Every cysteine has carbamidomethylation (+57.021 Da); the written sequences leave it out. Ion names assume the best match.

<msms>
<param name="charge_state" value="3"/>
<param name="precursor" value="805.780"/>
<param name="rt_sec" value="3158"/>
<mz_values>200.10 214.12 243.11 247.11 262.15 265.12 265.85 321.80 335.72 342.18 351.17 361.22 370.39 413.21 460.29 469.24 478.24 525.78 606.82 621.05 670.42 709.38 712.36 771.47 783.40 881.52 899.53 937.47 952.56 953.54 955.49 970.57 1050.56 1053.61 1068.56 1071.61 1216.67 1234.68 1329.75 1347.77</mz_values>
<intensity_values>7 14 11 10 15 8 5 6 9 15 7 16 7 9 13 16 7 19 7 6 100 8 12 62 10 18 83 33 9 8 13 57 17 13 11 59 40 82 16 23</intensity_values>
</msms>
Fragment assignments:
m/z 262.15: y2 +SR
m/z 361.22: y3 +V
m/z 460.29: y4 +V
m/z 670.42: y6 +PL
m/z 335.72: y6²⁺
m/z 771.47: y7 +T
m/z 899.53: y8 +Q
m/z 970.57: y9 +A
m/z 1071.61: y10 +T
m/z 1234.68: y11 +Y
m/z 1347.77: y12 +I
m/z 214.12: b2 +VN
m/z 342.18: b3 +Q
m/z 413.21: b4 +A
m/z 712.36: b7 +GEL
m/z 783.40: b8 +A
m/z 955.49: b10 +AT
m/z 1068.56: b11 +L
m/z 881.52: y8-H2O
m/z 952.56: y9-H2O
m/z 953.54: y9-NH3
m/z 1216.67: y11-H2O
m/z 1329.75: y12-H2O
m/z 937.47: b10-H2O
m/z 1050.56: b11-H2O
m/z 200.10: int QA
m/z 243.11: int NQ
m/z 247.11: int YT-H2O
m/z 265.12: int YT
What it could be:
1. VNQAGELAATLIYTAQTPLVVSR (confident, 99%)
Calculated mass: 2414.3169 Da | Share of listed intensity explained: 88% | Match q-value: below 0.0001 | Protein: 5-demethoxyubiquinone hydroxylase, mitochondrial (COQ7, G0S9I3) | Residues whose order the peaks leave open: V1-N2, G5-L7, A9-T10, P18-L19, S22-R23

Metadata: Material from Thermochaetoides thermophila was analysed. Experimental condition: material: purified mitochondrial complex I. The protein sample was treated with trypsin for digestion. MS/MS on Orbitrap Fusion Lumos, fragmentation by HCD.